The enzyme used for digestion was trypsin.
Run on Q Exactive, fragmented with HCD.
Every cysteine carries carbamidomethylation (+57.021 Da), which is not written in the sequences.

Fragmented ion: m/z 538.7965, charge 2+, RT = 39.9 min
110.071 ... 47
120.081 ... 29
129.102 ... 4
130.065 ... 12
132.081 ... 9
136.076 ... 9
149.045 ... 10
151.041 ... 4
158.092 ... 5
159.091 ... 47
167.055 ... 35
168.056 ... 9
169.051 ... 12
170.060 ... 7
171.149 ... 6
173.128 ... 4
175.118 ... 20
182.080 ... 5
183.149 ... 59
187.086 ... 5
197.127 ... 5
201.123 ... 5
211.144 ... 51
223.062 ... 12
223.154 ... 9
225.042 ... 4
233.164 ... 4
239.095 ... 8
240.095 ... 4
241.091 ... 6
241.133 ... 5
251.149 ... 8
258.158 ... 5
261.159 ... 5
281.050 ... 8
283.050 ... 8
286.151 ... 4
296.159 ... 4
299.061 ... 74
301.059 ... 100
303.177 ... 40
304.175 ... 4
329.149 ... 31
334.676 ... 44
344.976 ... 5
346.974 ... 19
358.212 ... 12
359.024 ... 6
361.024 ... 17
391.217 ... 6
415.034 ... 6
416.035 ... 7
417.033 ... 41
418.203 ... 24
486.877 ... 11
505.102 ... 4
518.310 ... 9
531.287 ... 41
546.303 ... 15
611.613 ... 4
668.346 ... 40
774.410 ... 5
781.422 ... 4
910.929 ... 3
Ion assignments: 175.118 (y_1) | 303.177 (y_3) | 418.203 (y_4) | 531.287 (y_5) | 668.346 (y_6) | 334.676 (y_6++) | 781.422 (y_7) | 391.217 (y_7++) | 296.159 (b_3) | 546.303 (b_5) | 774.410 (b_7) | 158.092 (y_1-NH3) | 286.151 (y_3-NH3) | 197.127 (a_2) | 518.310 (a_5) | 110.071 (imm. H)
What it could be:
1. [Gln->pyro-Glu]-QLALHIDGAR, probability 0.99
PTMs: cyclisation to pyroglutamate on the N-terminus
Molecular formula: C47H77N15O14
Precursor error: +0.9 ppm
Bond coverage: 6 of 9
Neutral mass: 1075.578 Da